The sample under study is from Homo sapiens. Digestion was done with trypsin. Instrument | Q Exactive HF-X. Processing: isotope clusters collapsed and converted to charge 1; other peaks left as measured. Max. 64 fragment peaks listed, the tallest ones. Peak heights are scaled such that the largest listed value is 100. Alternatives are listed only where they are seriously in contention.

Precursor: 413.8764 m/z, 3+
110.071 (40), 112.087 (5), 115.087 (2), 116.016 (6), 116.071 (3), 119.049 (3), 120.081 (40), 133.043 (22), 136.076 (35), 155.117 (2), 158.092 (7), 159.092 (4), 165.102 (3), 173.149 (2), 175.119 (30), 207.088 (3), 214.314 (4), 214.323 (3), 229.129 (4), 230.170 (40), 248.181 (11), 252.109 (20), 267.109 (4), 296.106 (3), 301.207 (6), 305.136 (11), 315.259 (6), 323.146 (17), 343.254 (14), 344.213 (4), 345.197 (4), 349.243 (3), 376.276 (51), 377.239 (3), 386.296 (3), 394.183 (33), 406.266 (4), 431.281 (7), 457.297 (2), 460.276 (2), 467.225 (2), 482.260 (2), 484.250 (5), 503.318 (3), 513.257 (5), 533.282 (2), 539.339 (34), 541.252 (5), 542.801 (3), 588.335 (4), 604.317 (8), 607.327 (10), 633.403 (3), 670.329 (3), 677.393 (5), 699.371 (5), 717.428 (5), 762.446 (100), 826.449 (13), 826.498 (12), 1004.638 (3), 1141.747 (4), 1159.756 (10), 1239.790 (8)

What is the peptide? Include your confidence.
#1 HNAAFC(cam)YK(tmt) (prob. 0.99)

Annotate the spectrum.
376.28 y1 | 539.34 y2 | 699.37 y3 | 252.11 b2 | 323.15 b3 | 394.18 b4 | 541.25 b5 | 305.14 b3-H2O | 513.26 a5 | 110.07 imm. H | 120.08 imm. F | 133.04 imm. C(cam) | 136.08 imm. Y | 230.17 intact tag

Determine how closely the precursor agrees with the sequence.
The theoretical value, m/z 413.8762, yields a relative error of +0.4 ppm.